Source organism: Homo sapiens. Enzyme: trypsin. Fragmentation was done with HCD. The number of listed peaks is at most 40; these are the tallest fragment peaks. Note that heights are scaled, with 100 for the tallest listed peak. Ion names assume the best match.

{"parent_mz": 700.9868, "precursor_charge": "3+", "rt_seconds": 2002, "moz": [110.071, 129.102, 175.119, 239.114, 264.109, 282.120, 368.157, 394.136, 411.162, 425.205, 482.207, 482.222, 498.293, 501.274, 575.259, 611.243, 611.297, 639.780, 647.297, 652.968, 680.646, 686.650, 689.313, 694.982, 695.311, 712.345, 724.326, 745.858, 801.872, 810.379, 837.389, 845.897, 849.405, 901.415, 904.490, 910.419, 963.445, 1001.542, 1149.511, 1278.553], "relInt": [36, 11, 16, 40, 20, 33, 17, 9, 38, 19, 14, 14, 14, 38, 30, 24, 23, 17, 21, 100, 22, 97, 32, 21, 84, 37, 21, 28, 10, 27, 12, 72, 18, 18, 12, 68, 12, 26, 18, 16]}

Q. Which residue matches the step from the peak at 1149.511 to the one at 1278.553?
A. The gap is 129.042, which matches glutamate (E), residue mass 129.043.

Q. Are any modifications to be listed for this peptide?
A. Yes, it has carbamylation on the N-terminus and carbamidomethylation on C15.

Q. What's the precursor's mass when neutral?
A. It is 2099.939 Da, since (m/z − 1.00728) × 3 gives that value.

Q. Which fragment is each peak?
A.
110.071,imm. H
175.119,y1
239.114,int. HT
264.109,b2-H2O
282.120,b2
411.162,b3
425.205,y6^2+
575.259,y9^2+
611.243,b5
611.297,y4
639.780,y10^2+
652.968,y16^3+
689.313,y11^2+
694.982,precursor-H2O^3+
695.311,b12^2+
712.345,y5
724.326,b6
745.858,y12^2+
801.872,y13-NH3^2+
810.379,y13^2+
837.389,y14-NH3^2+
845.897,y14^2+
849.405,y6
901.415,y15-H2O^2+
910.419,y15^2+
963.445,y7
1149.511,y9
1278.553,y10

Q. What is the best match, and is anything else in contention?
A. [Carbamyl]-THEAEIVEGENHTYC[Carbamidomethyl]IR 99%